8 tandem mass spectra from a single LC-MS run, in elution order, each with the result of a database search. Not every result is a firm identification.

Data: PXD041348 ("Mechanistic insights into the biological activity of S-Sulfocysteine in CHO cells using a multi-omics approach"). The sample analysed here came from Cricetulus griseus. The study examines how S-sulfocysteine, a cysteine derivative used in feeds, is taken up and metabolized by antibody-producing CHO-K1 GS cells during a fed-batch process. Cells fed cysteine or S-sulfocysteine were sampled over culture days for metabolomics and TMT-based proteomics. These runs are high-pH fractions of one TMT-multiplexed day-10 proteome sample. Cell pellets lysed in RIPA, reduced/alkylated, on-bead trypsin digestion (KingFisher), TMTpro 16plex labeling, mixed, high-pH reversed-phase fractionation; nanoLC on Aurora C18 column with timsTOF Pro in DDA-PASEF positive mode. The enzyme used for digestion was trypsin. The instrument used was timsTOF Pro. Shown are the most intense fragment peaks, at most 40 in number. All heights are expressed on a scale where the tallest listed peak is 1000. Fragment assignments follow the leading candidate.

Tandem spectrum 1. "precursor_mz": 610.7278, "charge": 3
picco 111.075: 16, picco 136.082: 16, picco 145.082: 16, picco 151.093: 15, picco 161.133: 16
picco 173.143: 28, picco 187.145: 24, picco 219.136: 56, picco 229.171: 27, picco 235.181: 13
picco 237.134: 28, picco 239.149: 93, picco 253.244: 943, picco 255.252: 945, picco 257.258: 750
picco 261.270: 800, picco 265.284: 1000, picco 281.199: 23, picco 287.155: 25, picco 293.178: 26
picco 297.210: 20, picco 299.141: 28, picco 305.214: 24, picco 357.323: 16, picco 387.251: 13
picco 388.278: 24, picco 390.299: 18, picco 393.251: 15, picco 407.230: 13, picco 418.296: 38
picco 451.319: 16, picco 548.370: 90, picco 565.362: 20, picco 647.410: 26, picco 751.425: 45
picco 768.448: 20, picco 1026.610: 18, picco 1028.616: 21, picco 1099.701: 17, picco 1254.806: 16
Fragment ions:
ion	m/z
y1+	451.319
y2+	548.370
b1+	418.296
b2+	565.362
b4+	751.425
a1+	390.299
whole tag	305.214
Assignment: [TMTpro]-LFADK[TMTpro]VPK[TMTpro] [moderate]

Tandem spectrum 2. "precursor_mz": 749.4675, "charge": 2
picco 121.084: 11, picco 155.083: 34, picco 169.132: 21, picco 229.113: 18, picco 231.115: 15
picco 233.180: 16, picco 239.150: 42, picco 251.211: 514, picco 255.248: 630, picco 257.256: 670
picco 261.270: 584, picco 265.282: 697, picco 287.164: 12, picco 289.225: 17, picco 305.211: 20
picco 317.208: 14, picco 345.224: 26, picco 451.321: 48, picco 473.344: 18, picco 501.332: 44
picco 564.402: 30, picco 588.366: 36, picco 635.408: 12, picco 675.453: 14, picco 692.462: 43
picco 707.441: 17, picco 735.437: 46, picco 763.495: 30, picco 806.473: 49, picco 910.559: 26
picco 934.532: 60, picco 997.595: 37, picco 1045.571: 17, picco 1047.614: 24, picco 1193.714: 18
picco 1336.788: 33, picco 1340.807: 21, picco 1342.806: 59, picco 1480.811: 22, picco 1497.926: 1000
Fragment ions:
ion	m/z
y1+	451.321
y2+	564.402
y3+	692.462
y4+	763.495
y5+	910.559
y6+	997.595
b2+	501.332
b3+	588.366
b4+	735.437
b5+	806.473
b6+	934.532
b7+	1047.614
a2+	473.344
a4+	707.441
precursor+	1497.926
whole tag	305.211
Assignment: [TMTpro]-PVSFAQLK[TMTpro] [strong]
Chemical formula: C58[13C]14H118N12[15N]4O17
Precursor mass error: -0.5 ppm
Peptide ends: one end was not made by the enzyme

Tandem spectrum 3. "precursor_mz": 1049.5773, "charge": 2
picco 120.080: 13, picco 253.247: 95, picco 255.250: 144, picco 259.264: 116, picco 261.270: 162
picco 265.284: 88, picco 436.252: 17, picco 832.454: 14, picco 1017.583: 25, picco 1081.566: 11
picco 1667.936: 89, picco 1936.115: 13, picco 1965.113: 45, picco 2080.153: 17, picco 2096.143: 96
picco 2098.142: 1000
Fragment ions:
ion	m/z
y7+	1017.583
b1+	436.252
b8+	1081.566
b11+	1667.936
b14+	1965.113
precursor+	2098.142
immonium F	120.080
Assignment: [TMTpro]-MPSFGVSAPGK[TMTpro]PTVD [strong]
Chemical formula: C82[13C]14H154N18[15N]4O27S
Precursor mass error: -1.2 ppm
Protein match: Protein AHNAK2 isoform X2 (Ahnak2, A0A9J7FZR3)
Peptide ends: one end was not made by the enzyme

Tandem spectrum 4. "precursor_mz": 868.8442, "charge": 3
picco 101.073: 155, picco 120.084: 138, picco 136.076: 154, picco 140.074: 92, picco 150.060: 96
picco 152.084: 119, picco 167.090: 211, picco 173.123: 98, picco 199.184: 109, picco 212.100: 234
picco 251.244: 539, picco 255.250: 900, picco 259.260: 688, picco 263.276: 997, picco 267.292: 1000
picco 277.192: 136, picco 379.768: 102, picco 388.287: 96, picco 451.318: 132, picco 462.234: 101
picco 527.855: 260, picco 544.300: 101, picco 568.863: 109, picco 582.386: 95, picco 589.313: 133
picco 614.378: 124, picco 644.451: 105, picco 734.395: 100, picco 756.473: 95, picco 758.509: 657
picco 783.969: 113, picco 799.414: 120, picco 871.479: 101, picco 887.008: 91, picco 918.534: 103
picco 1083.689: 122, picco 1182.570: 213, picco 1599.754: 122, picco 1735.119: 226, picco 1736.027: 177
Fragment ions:
ion	m/z
y1+	451.318
b4+	758.509
y6-NH3+	918.534
Assignment: [TMTpro]-LLINPNIATVQTSQGLADK[TMTpro] [weak]

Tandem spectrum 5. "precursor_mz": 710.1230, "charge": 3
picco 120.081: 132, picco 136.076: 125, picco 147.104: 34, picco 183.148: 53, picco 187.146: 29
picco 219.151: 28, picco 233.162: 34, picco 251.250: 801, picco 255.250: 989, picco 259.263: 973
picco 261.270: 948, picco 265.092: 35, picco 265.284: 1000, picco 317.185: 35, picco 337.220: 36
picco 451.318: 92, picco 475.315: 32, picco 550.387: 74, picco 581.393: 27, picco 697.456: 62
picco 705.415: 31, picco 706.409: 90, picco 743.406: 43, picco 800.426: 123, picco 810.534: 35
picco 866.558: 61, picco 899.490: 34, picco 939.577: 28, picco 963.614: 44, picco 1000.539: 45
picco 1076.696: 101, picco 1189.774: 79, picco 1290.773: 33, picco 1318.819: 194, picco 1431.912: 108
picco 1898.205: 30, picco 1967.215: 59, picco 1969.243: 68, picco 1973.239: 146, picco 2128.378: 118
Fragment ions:
ion	m/z
y1+	451.318
y2+	550.387
y3+	697.456
y4+	810.534
y5+	939.577
b2+	866.558
b3+	963.614
b4+	1076.696
b5+	1189.774
b6+	1318.819
b7+	1431.912
immonium F	120.081
Assignment: [TMTpro]-K[TMTpro]EPLIELFVK[TMTpro] [strong]
Chemical formula: C83[13C]21H173N15[15N]6O24
Precursor mass error: -0.8 ppm
Protein match: Chloride intracellular channel protein (Clic4, A0A8C2M8T3)
Peptide ends: one end was not made by the enzyme

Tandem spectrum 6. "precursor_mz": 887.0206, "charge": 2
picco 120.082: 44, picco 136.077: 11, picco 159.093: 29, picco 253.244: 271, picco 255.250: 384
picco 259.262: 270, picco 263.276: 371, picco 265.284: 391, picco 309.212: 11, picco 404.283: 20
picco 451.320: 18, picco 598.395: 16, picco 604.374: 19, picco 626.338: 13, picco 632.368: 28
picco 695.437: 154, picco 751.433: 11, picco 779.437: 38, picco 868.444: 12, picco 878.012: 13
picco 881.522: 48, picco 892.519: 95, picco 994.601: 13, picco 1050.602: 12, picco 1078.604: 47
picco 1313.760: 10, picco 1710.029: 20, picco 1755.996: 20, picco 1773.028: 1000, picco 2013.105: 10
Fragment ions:
ion	m/z
y1+	451.320
y2+	598.395
y3+	695.437
y4+	881.522
y5+	994.601
b1+	404.283
b3+	632.368
b4+	779.437
b5+	892.519
b6+	1078.604
a3+	604.374
a6+	1050.602
precursor-H2O++	878.012
precursor+	1773.028
immonium F	120.082
immonium W	159.093
Assignment: [TMTpro]-VNNFLWPFK[TMTpro] [very strong]
Chemical formula: C75[13C]14H131N15[15N]4O18
Precursor mass error: -0.2 ppm
Peptide ends: one end was not made by the enzyme

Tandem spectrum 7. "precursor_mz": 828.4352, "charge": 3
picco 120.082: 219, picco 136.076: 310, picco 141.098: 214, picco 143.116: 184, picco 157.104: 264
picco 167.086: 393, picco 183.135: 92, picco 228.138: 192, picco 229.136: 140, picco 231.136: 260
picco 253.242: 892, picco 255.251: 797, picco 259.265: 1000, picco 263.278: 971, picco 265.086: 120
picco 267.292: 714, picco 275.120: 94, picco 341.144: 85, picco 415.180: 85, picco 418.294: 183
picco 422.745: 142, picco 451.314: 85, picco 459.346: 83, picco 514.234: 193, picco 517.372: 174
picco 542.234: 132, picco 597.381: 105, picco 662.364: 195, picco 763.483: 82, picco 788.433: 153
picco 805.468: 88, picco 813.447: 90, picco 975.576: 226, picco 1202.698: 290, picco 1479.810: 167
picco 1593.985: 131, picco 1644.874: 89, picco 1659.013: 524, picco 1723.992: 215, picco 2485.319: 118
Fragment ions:
ion	m/z
b1+	418.294
b2+	517.372
b5+	805.468
b7+	975.576
b9+	1202.698
b11+	1479.810
b5-NH3+	788.433
immonium Y	136.076
Assignment: [TMTpro]-IVSNSGLNIYNLYAPC[Carbamidomethyl]AGGVP [strong]
Chemical formula: C105[13C]7H176N26[15N]2O33S
Precursor mass error: -0.5 ppm
Peptide ends: one end was not made by the enzyme

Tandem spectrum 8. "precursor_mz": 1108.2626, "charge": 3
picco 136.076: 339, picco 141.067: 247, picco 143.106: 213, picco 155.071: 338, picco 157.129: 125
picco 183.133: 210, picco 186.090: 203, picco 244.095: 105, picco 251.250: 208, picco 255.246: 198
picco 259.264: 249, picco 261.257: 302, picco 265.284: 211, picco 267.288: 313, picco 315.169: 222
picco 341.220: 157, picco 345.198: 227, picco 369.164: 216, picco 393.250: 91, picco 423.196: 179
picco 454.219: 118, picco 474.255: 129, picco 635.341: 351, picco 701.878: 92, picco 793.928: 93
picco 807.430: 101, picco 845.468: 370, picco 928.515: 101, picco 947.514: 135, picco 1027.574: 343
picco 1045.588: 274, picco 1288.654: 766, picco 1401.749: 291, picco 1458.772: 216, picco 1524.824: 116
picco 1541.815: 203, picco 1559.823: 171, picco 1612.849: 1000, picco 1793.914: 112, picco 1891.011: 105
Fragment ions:
ion	m/z
b4+	635.341
b6+	845.468
b8+	1045.588
b10+	1288.654
b11+	1401.749
b12+	1458.772
b13+	1559.823
b15+	1793.914
b7-H2O+	928.515
b8-H2O+	1027.574
b13-H2O+	1541.815
b14-H2O+	1612.849
immonium Y	136.076
Assignment: [TMTpro]-SGDAPLTVNELGTAYVSATTGAVATALGLNAL [strong]
Chemical formula: C139[13C]7H241N35[15N]2O50
Precursor mass error: +0.9 ppm
Peptide ends: one end was not made by the enzyme